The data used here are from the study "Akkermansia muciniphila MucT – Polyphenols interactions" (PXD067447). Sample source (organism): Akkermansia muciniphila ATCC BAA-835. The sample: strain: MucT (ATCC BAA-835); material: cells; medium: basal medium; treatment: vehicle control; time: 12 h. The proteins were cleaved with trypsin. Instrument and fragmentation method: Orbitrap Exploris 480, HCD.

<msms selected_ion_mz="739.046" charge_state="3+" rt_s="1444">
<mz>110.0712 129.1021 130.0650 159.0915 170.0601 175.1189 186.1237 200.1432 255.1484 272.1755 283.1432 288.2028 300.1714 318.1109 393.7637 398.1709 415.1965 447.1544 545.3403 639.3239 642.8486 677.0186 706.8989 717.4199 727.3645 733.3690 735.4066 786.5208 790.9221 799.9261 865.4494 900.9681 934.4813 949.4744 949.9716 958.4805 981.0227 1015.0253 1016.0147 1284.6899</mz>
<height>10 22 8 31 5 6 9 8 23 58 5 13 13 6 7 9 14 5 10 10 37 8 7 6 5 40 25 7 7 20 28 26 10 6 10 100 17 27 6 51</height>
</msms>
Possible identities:
- WLDAMEGKPGNDDLKKELR, 99%
Modified residues: none | Theoretical neutral mass: 2214.1103 Da | Share of listed intensity explained: 81% | Cleavages seen: 12 of 18 | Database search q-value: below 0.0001 | Protein's organism: Akkermansia muciniphila
Identified fragments:
958.48 y(17)^2
272.18 a(2)
1284.69 y(11)
733.37 precursor-17^3
642.85 y(11)^2
159.09 Imm-W
865.45 y(15)^2
1015.03 y(18)^2
900.97 y(16)^2
735.41 y(13)^2
799.93 y(14)^2
415.20 b(3)
288.20 y(2)
300.17 b(2)
639.32 y(17)^3
545.34 y(4)
949.97 y(17)-17^2
186.12 internal-GK
677.02 y(18)^3
790.92 y(14)-18^2
393.76 y(6)^2
706.90 y(12)^2
786.52 y(6)
318.11 internal-DAM
175.12 y(1)
949.47 y(17)-18^2
447.15 internal-DAME